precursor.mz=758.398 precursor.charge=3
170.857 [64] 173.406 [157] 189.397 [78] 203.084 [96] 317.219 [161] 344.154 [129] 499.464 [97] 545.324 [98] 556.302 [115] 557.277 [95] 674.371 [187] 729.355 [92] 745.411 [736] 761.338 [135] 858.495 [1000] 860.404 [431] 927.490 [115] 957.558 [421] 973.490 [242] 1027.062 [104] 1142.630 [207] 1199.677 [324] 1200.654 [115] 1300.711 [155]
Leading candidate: AMLQDMAVLTGGQVIAEEVGLK
Confidence: 99%
PTMs: none
Intensity explained: 83%
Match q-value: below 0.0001
Taxon: Ferrimicrobium acidiphilum
Neutral mass: 2272.172 Da
Ion assignments:
858.495: y8
745.411: y7
860.404: b8
957.558: y9
1199.677: y12
973.490: b9
1142.630: y11
674.371: y6
317.219: y3
1300.711: y13
761.338: b7
344.154: int TGGQ
1027.062: y20-H2O++
545.324: y5
203.084: b2

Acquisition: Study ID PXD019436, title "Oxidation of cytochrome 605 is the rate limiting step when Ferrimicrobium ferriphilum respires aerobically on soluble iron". Sampled organism(s): Ferrimicrobium acidiphilum DSM 19497. Sample conditions: strain: DSM 19497; material: cells. Enzyme used for proteolysis: trypsin. Which instrument and fragmentation? Orbitrap Fusion and HCD.